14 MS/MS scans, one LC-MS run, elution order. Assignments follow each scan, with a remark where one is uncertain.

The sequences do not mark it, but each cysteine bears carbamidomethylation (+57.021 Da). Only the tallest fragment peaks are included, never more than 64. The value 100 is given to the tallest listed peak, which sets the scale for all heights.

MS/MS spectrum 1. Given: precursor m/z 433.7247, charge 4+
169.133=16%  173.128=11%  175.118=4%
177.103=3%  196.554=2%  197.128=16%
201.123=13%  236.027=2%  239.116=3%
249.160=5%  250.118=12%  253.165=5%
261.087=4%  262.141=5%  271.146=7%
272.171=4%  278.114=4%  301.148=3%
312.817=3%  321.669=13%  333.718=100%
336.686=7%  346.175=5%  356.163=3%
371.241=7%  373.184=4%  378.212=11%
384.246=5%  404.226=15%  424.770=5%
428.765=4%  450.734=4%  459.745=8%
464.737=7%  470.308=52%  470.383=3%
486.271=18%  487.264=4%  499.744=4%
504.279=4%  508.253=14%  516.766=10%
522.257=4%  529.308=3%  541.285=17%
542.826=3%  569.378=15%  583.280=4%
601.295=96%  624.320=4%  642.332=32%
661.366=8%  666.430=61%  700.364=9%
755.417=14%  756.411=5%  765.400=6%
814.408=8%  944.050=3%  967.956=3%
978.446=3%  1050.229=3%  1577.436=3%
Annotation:
  175.12 y1 +R
  404.23 y3 +TQ
  541.29 y4 +H
  271.15 y4^2
  642.33 y5 +T
  321.67 y5^2
  755.42 y6 +L
  378.21 y6^2
  459.75 y7^2 +Y
  516.77 y8^2 +N
  371.24 b3 +LRT
  486.27 b4 +D
  601.30 b5 +D
  301.15 b5^2
  700.36 b6 +V
  814.41 b7 +N
  262.14 y4-18^2
  624.32 y5-18
  450.73 y7-18^2
  508.25 y8-17^2
  253.17 b2-17
  583.28 b5-18
  239.12 TH internal
  250.12 NY-28 internal
  278.11 NY internal
  373.18 RTD internal
Top candidate: LRTDDVNYLTHTQR, 99%
Mods: none | Chemical formula: C73H118N24O25 | Calculated monoisotopic mass: 1730.8700 Da

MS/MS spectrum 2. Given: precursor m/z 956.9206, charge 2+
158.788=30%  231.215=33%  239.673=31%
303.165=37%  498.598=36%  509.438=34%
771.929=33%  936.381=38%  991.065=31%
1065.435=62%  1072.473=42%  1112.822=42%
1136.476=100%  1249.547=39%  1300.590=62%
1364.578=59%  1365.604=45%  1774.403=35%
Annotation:
  936.38 y8
  1065.44 y9 +E
  1136.48 y10 +A
  1249.55 y11 +L
  1364.58 y12 +D
  1072.47 y10-64
Top candidate: AFSSGVDLAEM[Oxidation]GEGDQQR, 90%
Mods: oxidation on M11 | Chemical formula: C77H121N23O32S | Calculated monoisotopic mass: 1911.8269 Da

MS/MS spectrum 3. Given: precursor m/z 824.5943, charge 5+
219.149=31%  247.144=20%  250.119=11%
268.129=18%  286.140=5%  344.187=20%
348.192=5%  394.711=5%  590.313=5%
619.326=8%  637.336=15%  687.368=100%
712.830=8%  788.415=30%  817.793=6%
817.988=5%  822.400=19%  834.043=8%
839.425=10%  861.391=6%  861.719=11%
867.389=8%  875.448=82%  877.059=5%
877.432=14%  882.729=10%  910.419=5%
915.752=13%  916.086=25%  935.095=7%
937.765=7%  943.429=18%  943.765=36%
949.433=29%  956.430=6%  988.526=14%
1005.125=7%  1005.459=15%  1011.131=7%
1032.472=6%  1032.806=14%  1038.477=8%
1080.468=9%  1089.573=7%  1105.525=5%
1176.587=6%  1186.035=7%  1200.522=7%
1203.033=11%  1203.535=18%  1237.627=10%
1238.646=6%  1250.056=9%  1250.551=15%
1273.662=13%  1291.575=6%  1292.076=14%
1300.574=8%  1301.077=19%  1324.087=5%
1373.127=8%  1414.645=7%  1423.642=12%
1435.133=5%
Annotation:
  590.31 y5
  687.37 y6 +P
  344.19 y6^2
  788.42 y7 +T
  394.71 y7^2
  875.45 y8 +S
  988.53 y9 +L
  1089.57 y10 +T
  1273.66 y12 +PS
  637.34 y12^2
  247.14 b2 +FV
  348.19 b3 +T
  1203.03 b21^2
  882.73 b24^3 +PSG
  1373.13 b25^2 +V
  915.75 b25^3
  1423.64 b26^2 +T
  949.43 b26^3
  1414.65 b26-18^2
  219.15 a2
  268.13 TPS-18 internal
  286.14 TPS internal
  916.09 b25^3 M+1
  1203.54 b21^2 M+1
Top candidate: FVTEM[Oxidation]NSYAQSLGLHHTHYGDPSGVTPSTLSTPSDQLK, 90%
Mods: oxidation on M5 | Chemical formula: C179H272N48O62S | Calculated monoisotopic mass: 4117.9327 Da

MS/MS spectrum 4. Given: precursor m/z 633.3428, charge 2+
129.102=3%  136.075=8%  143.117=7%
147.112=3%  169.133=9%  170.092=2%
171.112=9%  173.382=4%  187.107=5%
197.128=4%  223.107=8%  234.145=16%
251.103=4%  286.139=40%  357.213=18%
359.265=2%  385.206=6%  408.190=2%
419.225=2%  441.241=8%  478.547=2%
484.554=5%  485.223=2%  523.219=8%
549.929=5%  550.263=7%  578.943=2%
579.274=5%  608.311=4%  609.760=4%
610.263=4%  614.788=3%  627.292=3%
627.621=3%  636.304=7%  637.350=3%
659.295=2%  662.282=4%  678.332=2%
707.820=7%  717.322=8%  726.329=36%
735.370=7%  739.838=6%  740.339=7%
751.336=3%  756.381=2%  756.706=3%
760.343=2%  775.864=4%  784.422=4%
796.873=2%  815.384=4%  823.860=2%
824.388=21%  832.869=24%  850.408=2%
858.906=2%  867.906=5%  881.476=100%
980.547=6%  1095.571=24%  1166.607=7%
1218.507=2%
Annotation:
  147.11 y1 +K
  359.27 y3 +IV
  637.35 y5 +YD
  784.42 y6 +F
  881.48 y7 +P
  441.24 y7^2
  980.55 y8 +V
  1095.57 y9 +D
  1166.61 y10 +A
  171.11 b2 +VA
  286.14 b3 +D
  385.21 b4 +V
  129.10 y1-18
  143.12 a2
  357.21 a4
  169.13 VP-28 internal
  197.13 VP internal
  408.19 PFY internal
  523.22 PFYD internal
  636.30 PFYDI internal
  735.37 PFYDIV internal
  136.08 imm(Y)
Top candidate: VADVPFYDIVK, 99%
Mods: none | Chemical formula: C61H92N12O17 | Calculated monoisotopic mass: 1264.6703 Da

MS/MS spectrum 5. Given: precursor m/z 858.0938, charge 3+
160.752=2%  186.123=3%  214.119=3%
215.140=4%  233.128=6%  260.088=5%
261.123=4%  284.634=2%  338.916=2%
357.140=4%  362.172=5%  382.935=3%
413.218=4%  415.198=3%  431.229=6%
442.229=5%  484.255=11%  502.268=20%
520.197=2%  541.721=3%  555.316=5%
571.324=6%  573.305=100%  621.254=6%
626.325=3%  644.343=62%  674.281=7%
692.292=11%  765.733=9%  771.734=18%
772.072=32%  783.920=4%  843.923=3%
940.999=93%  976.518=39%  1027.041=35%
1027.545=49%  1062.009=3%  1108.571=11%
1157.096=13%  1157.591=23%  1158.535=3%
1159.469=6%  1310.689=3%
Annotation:
  571.32 y5
  941.00 y17^2
  976.52 y18^2 +A
  1027.04 y19^2 +T
  1108.57 y20^2 +Y
  1157.10 y21^2 +P
  771.73 y21^3
  260.09 b3 +SGD
  357.14 b4 +P
  520.20 b5 +Y
  621.25 b6 +T
  692.29 b7 +A
  674.28 b7-18
  362.17 PYT internal
  772.07 y21^3 M+1
  1027.55 y19^2 M+1
  1157.59 y21^2 M+1
Top candidate: SGDPYTAPAFARPLAEEIDEPLGR, 90%
Mods: none | Chemical formula: C114H174N30O38 | Calculated monoisotopic mass: 2571.2605 Da

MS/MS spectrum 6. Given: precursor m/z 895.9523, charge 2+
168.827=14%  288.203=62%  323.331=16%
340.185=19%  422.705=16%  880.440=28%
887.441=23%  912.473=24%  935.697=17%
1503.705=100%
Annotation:
  288.20 y2 +IR
  880.44 y7
  1503.71 b12
  887.44 prec-17^2
Top candidate: LREFLHDSFGWDIR, 60%

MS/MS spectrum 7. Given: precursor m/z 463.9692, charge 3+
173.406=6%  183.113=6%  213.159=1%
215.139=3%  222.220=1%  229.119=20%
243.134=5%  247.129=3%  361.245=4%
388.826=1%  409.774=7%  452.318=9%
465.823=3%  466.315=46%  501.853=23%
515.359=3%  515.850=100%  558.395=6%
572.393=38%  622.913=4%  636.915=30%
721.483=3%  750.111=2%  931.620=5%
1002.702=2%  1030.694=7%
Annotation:
  247.13 y2 +EV
  721.48 b6
  361.25 b6^2
  409.77 b7^2 +P
  931.62 b8 +L
  466.32 b8^2
  1030.69 b9 +V
  515.85 b9^2
  572.39 b10^2 +I
  636.92 b11^2 +E
  229.12 y2-18
  1002.70 a9
  213.16 LV internal
  215.14 IE-28 internal
  243.13 IE internal
Top candidate: RRPLVVPLVIEV, 99%
Mods: none | Chemical formula: C65H116N18O15 | Calculated monoisotopic mass: 1388.8868 Da

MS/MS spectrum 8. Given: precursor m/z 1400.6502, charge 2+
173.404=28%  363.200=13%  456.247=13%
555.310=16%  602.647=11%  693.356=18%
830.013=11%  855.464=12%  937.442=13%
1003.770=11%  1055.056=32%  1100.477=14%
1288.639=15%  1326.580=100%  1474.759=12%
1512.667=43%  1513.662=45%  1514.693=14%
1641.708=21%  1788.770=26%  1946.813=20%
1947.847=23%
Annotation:
  363.20 y3 +STR
  693.36 y7
  1100.48 y10 +YED
  1326.58 y12 +PE
  1512.67 y13 +W
  1641.71 y14 +E
  1788.77 y15 +F
  1946.81 y17 +SA
  456.25 b4
  555.31 b5 +V
  1288.64 b12
  1513.66 y13 M+1
Top candidate: VLDQVLGESAFEWPEYEDGSSVSTR, 90%
Mods: none | Chemical formula: C123H182N30O45 | Calculated monoisotopic mass: 2799.2875 Da

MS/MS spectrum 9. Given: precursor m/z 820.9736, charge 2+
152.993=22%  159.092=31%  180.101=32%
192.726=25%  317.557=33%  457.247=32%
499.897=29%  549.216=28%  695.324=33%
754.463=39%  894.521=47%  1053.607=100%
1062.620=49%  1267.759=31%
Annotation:
  754.46 y7
  1053.61 y10 +ADL
  1267.76 y12 +TI
  457.25 b4-18
Top candidate: LM[Oxidation]LTIADLAQPVIAR, 60%

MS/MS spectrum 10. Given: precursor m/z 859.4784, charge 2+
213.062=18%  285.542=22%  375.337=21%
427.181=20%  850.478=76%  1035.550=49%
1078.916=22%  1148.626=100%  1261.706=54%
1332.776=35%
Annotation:
  1035.55 y8
  1148.63 y9 +L
  1261.71 y10 +I
  1332.78 y11 +A
  850.48 prec-18^2
Top candidate: QGSLAILEQDLVLYR, 90%
Mods: none | Chemical formula: C77H128N20O24 | Calculated monoisotopic mass: 1716.9410 Da

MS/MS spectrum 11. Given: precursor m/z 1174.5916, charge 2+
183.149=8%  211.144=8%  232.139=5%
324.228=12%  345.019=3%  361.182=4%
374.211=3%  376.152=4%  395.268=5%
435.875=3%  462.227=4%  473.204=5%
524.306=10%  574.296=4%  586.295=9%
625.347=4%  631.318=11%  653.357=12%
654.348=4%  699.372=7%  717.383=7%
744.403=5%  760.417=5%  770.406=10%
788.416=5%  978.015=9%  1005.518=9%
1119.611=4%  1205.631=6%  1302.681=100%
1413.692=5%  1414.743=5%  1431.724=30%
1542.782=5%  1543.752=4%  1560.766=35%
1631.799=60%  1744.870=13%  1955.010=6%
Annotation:
  232.14 y2 +GR
  361.18 y3 +E
  574.30 y5 +NV
  631.32 y6 +G
  744.40 y7 +L
  1005.52 y9 +NF
  1205.63 y11 +SI
  1302.68 y12 +P
  1431.72 y13 +E
  1560.77 y14 +E
  1631.80 y15 +A
  1744.87 y16 +L
  1955.01 y18 +PL
  978.02 y18^2
  717.38 b6
  788.42 b7 +A
  1413.69 y13-18
  1543.75 y14-17
  376.15 b3-18
  473.20 b4-18
  586.30 b5-18
  699.37 b6-18
  770.41 b7-18
  183.15 PL-28 internal
  211.14 PL internal
  324.23 PLL internal
  395.27 PLLA internal
  524.31 PLLAE internal
Top candidate: ETYPLLAEEPSINFLGNVEGR, 99%
Mods: none | Chemical formula: C105H162N26O35 | Calculated monoisotopic mass: 2347.1696 Da

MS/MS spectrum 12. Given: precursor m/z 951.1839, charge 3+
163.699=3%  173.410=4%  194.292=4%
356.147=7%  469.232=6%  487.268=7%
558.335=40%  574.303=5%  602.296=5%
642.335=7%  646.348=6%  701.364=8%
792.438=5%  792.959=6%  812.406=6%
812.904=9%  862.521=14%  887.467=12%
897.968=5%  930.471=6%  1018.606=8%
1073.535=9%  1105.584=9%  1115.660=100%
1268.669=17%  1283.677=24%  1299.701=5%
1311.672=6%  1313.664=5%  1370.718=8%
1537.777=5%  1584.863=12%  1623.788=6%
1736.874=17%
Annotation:
  862.52 y7
  1018.61 y9 +GV
  1115.66 y10 +P
  558.34 y10^2
  792.44 y14^2
  646.35 b6
  1105.58 b10
  1268.67 b11 +Y
  1623.79 b14 +PEE
  812.41 b14^2
  1736.87 b15 +I
  356.15 PEE internal
  469.23 PEEI internal
  812.90 b14^2 M+1
Top candidate: AKEGIFLAFQYPEEIPGVSVIQFLR, 90%
Mods: none | Chemical formula: C136H207N31O36 | Calculated monoisotopic mass: 2850.5320 Da

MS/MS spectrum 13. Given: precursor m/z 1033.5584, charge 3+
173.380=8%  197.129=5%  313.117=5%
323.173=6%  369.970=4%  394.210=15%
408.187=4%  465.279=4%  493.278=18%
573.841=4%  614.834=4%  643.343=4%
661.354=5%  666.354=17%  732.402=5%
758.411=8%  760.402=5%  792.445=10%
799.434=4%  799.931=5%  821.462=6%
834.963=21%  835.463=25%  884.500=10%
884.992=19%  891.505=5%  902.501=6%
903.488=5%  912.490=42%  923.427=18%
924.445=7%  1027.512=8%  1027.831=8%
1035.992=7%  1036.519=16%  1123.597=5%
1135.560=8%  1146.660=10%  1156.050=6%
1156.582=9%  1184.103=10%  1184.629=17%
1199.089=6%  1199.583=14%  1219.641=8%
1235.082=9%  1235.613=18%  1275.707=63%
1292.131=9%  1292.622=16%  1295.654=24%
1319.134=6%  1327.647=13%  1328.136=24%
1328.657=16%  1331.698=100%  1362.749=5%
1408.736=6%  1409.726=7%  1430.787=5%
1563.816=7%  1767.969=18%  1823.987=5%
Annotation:
  923.43 y9
  1036.52 y10 +I
  1135.56 y11 +V
  1331.70 y13 +PV
  666.35 y13^2
  1430.79 y14 +V
  1823.99 y18
  912.49 y18^2
  1146.66 b13
  573.84 b13^2
  1275.71 b14 +E
  799.43 b17^2 +PPQ
  834.96 b18^2 +A
  1767.97 b19 +V
  884.50 b19^2
  903.49 y18-18^2
  197.13 VP internal
  323.17 PPQ internal
  394.21 PPQA internal
  493.28 PPQAV internal
  799.93 b17^2 M+1
  835.46 b18^2 M+1
Top candidate: VHLSGGVGIGGVLEPPQAVPVVIGDDAFVGSR, 90%
Mods: none | Chemical formula: C139H224N38O42 | Calculated monoisotopic mass: 3097.6560 Da

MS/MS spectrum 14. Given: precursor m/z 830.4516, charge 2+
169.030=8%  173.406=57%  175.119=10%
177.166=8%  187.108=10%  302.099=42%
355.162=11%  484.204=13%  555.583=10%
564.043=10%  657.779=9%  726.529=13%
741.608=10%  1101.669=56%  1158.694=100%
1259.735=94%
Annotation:
  175.12 y1 +R
  726.53 y6
  1101.67 y9 +PYD
  1158.69 y10 +G
  1259.74 y11 +T
  302.10 b3 +ADD
  484.20 b5-18
Top candidate: ADDVTGPYDIIVLLR, 90%
Mods: none | Chemical formula: C75H122N18O24 | Calculated monoisotopic mass: 1658.8879 Da

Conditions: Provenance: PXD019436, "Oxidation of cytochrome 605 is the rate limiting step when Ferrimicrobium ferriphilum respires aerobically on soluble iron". The sample under study is from Ferrimicrobium acidiphilum DSM 19497. Proteins were subjected to digestion with trypsin. Setup: Orbitrap Fusion, HCD.